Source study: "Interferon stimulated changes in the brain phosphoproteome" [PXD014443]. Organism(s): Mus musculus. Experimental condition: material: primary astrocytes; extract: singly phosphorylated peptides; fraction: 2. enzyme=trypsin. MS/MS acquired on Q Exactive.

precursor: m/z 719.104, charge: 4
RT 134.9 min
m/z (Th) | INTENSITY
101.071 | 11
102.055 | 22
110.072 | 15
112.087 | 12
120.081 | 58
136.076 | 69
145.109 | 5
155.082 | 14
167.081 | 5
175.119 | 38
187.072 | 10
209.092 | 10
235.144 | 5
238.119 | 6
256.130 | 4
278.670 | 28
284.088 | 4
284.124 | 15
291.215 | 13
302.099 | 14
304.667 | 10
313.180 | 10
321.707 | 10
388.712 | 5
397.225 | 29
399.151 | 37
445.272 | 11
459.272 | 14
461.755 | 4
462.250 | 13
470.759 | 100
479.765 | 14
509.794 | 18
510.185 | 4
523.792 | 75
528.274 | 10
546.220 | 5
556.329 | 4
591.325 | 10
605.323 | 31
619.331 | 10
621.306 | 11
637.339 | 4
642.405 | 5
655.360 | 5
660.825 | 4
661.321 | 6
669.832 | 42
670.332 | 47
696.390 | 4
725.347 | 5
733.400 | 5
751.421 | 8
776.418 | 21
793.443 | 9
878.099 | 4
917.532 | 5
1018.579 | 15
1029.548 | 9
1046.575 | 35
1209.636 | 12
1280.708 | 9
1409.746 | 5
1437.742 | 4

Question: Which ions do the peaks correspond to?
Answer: {"y1 +R": 175.119, "y4 +PQR": 556.329, "y4++": 278.670, "b4": 642.405, "b4++": 321.707, "b6 +FQ": 917.532, "b7 +E": 1046.575, "b7++": 523.792, "b8 +Y": 1209.636, "b8++": 605.323, "b10 +VE": 1437.742, "y5-H3PO4++": 313.180, "y6-H3PO4": 696.390, "y7-H3PO4": 793.443, "y7-H3PO4++": 397.225, "y8-H3PO4++": 470.759, "y9-H3PO4++": 528.274, "y11-H3PO4++": 621.306, "y12-H3PO4++": 669.832, "b7-NH3": 1029.548, "a7": 1018.579, "a10": 1409.746, "internal PG": 155.082, "internal GE": 187.072, "internal GED-H2O": 284.088, "internal EPG": 284.124, "internal GED": 302.099, "internal PGED": 399.151, "internal PGEDF": 546.220, "Imm-Q": 101.071, "Imm-E": 102.055, "Imm-R-NH3": 112.087, "Imm-F": 120.081, "Imm-Y": 136.076, "tag ion": 145.109, "y12-H3PO4++ isotope": 670.332}

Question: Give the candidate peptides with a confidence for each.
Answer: [+144.1021]-LIRDFQEYVEPGEDFPAS[+79.9663]PQRR
Match confidence: 0.90

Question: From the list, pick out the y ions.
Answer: y1 and y4.